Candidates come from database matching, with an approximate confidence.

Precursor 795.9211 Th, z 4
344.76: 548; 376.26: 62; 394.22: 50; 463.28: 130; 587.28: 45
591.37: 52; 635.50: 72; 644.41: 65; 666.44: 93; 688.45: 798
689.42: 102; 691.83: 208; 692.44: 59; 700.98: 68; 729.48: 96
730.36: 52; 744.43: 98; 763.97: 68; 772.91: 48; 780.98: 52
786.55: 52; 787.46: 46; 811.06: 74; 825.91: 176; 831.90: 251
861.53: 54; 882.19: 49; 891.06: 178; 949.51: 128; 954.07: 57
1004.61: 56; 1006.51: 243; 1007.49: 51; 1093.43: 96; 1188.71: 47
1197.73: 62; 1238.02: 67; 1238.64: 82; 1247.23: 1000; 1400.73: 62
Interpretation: (tmt)-QLLSDYGPPSLGYTQGTGNSQVPQSK(tmt) - 99%
Modifications: a TMT 6/10/11-plex tag on the N-terminus and a TMT 6/10/11-plex tag on K26; Monoisotopic mass: 3179.6505 Da; Backbone bonds with an ion: 15 of 25; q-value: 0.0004; From protein: Cyclin-dependent kinase 2-associated protein 1 (CDK2AP1, O14519); Position in protein: 37-62; Organism: Homo sapiens; Precursor neutral mass: 3179.655 Da; Order taken from the database: Q1-D5, P8-L11, G18-Q21
Interpreted peaks:
  344.76 y4++
  376.26 y1
  463.28 y2
  587.28 y9++
  591.37 y3
  666.44 y11++
  688.45 y4
  689.42 y4 iso1
  729.48 b12++
  780.98 y13++
  786.55 b5
  811.06 b13++
  861.53 b14++
  891.06 y15++
  949.51 b6
  954.07 b16++
  1004.61 b17++
  1006.51 b7
  1007.49 b7 iso1
  1188.71 b21-H2O++
  1197.73 b21++
  1238.02 b22-H2O++
  1247.23 b22++
  1400.73 b11

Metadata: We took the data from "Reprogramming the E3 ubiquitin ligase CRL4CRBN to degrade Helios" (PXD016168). Sample species: Homo sapiens. Sample details: run type: fraction series; strain: Jurkat; material: cells; health: T-cell acute lymphoblastic leukemia cell line; time: 4 hours; tmt channels: vehicle (DMSO) x3, ALV1 1 µM, ALV2 1 µM; fraction: 2. Protease for the digest: trypsin. How were the spectra acquired? On Orbitrap Fusion Lumos, using CID. Expect fragment mass errors of up to 0.5 m/z.